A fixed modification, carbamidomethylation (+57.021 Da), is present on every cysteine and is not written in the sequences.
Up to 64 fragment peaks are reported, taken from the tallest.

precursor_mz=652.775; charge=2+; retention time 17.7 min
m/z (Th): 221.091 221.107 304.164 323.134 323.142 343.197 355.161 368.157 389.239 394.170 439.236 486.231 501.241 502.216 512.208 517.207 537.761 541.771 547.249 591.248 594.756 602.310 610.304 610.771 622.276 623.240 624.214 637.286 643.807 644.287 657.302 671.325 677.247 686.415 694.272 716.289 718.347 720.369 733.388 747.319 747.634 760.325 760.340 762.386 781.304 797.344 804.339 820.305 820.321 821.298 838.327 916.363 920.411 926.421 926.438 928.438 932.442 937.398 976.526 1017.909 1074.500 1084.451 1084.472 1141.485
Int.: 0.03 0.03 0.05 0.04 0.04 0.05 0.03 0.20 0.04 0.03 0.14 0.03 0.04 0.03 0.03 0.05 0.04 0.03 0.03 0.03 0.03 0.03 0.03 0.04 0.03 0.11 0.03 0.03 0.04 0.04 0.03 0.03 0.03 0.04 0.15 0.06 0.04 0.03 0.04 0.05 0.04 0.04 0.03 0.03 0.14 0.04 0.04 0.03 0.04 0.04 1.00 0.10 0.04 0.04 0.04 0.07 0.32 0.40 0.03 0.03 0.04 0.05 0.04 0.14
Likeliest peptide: YGFVGSACQCR, probability 99%
Modifications: only the fixed ones | Elemental formula: C54H81N17O17S2 | Theoretical neutral mass: 1303.5438 Da | Bonds covered: 7 of 10 | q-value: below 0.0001 | Protein match: Integrin beta-2-like protein (Itgb2l, Q3UV74) | Measured neutral mass: 1303.535 Da | Residues the ladder does not order: C8-R11
Peak labels: b2 = 221.091 | internal GFV = 304.164 | b3 = 368.157 | y4 = 623.240 | y5-NH3 = 677.247 | y5 = 694.272 | y6 = 781.304 | y7-H2O = 820.321 | y7-NH3 = 821.298 | y7 = 838.327 | y8 = 937.398 | y9 = 1084.472 | y10 = 1141.485

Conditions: The sample material stems from Mus musculus. The sample: material: spleen macrophages; health: beta-thalassemia; genotype: Hbbth3/+ (heterozygous beta1/beta2 globin deletion). Protease: trypsin. Data acquired on timsTOF Pro 2.